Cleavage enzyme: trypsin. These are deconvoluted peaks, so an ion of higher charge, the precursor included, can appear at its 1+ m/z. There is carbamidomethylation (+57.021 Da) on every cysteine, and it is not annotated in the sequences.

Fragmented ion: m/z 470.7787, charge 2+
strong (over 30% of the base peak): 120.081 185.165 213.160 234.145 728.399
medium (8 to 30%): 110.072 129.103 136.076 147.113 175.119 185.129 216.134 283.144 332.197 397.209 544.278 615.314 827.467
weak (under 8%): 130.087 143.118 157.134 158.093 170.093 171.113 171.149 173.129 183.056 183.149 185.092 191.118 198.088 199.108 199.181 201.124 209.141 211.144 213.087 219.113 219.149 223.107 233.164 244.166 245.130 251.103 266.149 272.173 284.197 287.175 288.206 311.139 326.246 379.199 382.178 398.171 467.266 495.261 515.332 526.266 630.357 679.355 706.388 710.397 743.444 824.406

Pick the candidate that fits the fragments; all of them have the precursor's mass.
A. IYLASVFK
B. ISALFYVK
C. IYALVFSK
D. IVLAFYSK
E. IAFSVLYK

Answer: D

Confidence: very high, 99%
Annotated peaks: 147.11 y1, 234.15 y2, 397.21 y3, 544.28 y4, 615.31 y5, 728.40 y6, 827.47 y7, 213.16 b2, 326.25 b3, 129.10 y1-H2O, 130.09 y1-NH3, 216.13 y2-H2O, 379.20 y3-H2O, 526.27 y4-H2O, 185.17 a2, 157.13 internal LA-CO, 185.13 internal LA, 191.12 internal AF-CO, 219.11 internal AF, 223.11 internal YS-CO, 251.10 internal YS, 283.14 internal FY-CO, 284.20 internal VLA, 311.14 internal FY, 332.20 internal LAF, 382.18 internal AFY, 398.17 internal FYS, 495.26 internal LAFY, 120.08 imm. F, 136.08 imm. Y